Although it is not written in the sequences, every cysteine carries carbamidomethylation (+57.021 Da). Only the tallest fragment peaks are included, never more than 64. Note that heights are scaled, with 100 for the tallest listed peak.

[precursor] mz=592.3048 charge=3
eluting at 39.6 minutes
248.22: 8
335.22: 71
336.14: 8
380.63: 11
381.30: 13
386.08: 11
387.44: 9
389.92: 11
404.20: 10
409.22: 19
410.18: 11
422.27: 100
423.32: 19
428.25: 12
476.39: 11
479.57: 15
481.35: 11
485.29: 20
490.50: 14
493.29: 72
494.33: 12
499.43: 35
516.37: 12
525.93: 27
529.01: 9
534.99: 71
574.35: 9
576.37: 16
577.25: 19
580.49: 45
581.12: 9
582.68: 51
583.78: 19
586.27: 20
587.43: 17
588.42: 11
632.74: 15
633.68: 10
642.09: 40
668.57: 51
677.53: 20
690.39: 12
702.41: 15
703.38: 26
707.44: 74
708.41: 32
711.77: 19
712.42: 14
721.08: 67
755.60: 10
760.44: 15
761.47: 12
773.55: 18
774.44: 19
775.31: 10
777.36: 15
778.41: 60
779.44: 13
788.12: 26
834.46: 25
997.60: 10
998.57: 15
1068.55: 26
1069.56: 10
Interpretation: RTVASFDGYALTASSTK - very high
Precursor error: +1.6 ppm; Explained intensity: 63%; Bond coverage: 9 of 16
Identified fragments: y2 = 248.22; y3 = 335.22; y4 = 422.27; y5 = 493.29; y7 = 707.44; y8 = 778.41; y8++ = 389.92; y10 = 998.57; b4 = 428.25; b7 = 777.36; b8 = 834.46; b9 = 997.60; b9++ = 499.43; b10 = 1068.55; b10++ = 534.99; b12++ = 642.09; b13++ = 677.53; b14++ = 721.08; y4-H2O = 404.20; y6-H2O = 576.37; y7-NH3 = 690.39; b10-H2O++ = 525.93; b13-H2O++ = 668.57; b15-H2O++ = 755.60; b7-NH3 or y8-H2O = 760.44; y4 iso1 = 423.32; y5 iso1 = 494.33; y7 iso1 = 708.41; y8 iso1 = 779.44; b10 iso1 = 1069.56

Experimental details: Sample species: Cutibacterium granulosum DSM 20700. Proteolysis: trypsin. For these measurements the instrument was Orbitrap Fusion Lumos and fragmentation was done by CID. The fragment scans are low resolution (about ±0.5 m/z).